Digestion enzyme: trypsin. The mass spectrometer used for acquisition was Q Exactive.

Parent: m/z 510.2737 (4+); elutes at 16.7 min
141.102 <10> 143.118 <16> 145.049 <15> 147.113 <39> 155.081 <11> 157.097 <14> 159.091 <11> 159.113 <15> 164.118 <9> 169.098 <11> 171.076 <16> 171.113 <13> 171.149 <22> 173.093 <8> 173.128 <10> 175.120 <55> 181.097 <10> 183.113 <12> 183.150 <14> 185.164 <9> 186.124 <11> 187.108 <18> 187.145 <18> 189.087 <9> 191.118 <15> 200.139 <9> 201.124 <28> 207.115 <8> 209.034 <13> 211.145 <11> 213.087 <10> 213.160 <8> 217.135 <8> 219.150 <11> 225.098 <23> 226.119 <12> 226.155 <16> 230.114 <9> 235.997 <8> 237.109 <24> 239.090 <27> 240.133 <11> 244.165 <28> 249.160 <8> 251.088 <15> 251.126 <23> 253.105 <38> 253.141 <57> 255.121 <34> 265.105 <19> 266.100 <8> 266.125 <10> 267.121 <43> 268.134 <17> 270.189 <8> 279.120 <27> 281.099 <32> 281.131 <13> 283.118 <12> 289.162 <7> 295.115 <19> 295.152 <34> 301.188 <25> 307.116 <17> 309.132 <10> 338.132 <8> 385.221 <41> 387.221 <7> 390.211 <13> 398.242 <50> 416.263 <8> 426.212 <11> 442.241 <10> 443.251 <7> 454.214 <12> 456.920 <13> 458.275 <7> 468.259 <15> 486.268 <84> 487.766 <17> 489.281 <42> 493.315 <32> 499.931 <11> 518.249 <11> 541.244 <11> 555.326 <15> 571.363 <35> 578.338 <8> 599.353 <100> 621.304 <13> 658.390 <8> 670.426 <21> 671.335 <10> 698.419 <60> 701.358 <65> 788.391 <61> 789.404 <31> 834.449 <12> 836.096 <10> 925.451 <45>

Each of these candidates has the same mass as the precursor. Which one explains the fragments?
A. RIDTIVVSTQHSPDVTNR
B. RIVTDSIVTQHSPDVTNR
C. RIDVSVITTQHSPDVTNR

The answer is A. b and y ion matches: 12 for A, 8 for B and 9 for C.

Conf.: 99%
Peak identities: 599.35: b5; 486.27: b4; 701.36: y6; 788.39: y7; 698.42: b6; 175.12: y1; 925.45: y8; 489.28: y4; 385.22: b3; 670.43: a6; 468.26: b4-H2O; 390.21: y3; 621.30: y11²⁺; 518.25: y9-H2O²⁺; 289.16: y2; 443.25: int(IDTI); 458.28: a4